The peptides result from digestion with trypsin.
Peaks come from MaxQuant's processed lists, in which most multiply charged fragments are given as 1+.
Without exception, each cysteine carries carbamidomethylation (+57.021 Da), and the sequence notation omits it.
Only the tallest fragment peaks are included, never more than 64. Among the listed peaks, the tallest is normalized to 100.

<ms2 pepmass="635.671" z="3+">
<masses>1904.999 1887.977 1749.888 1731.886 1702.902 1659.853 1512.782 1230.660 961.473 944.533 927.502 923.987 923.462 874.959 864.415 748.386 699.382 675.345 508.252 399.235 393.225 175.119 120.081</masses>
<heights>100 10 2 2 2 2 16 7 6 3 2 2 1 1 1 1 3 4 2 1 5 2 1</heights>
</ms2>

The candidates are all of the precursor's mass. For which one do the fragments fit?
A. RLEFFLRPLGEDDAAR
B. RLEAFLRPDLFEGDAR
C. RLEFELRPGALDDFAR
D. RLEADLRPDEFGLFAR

C - RLEFELRPGALDDFAR. b and y ions matched in the spectrum: 4 for A, 4 for B, 13 for C and 6 for D.

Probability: 99%
Annotation: 120.081 [Imm-F]; 175.119 [y1]; 393.225 [y3]; 399.235 [b3]; 508.252 [y4]; 675.345 [b5]; 699.382 [b12++]; 748.386 [b13-NH3++]; 864.415 [y8]; 874.959 [y15++]; 927.502 [b7-NH3]; 944.533 [b7]; 961.473 [y9]; 1230.660 [y11]; 1512.782 [b13]; 1659.853 [b14]; 1731.886 [y15-NH3]; 1904.999 [p]